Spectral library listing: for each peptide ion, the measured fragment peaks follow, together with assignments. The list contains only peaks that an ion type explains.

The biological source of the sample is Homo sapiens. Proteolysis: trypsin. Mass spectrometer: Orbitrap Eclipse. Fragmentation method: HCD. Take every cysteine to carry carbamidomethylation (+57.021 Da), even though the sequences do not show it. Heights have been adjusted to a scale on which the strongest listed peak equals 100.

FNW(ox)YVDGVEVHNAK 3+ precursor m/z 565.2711
120.081 100 Imm-F
129.103 14 y1-H2O
130.087 5 y1-NH3
136.076 36 Imm-Y
147.113 9 y1
157.098 3 GV internal
187.108 3 VD-CO internal
215.103 5 VD internal
218.150 4 y2
234.124 4 a2
235.144 18 YV-CO internal
245.093 12 b2-NH3
252.110 6 HN internal
262.119 13 b2
263.139 3 YV internal
272.124 7 VDG internal
289.130 6 NW(ox)-CO internal
315.166 3 y3-NH3
317.125 10 NW(ox) internal
332.193 13 y3
338.151 26 W(ox)Y-CO internal
340.180 5 y6-H2O 2+
366.146 11 W(ox)Y internal
366.178 3 EVH internal
401.166 3 DGVE internal
427.231 8 y8 2+
447.168 7 b3-NH3
452.224 4 y4-NH3
464.194 6 b3
469.253 23 y4
480.188 5 NW(ox)Y internal
484.744 10 y9 2+
534.280 7 y10 2+
568.322 15 y5
615.811 4 y11 2+
679.353 6 y6-H2O
697.364 24 y6
707.841 3 y12-H2O 2+
796.430 4 y7
853.453 13 y8
968.481 26 y9
1067.550 12 y10
1230.613 4 y11
ID confidence: fairly high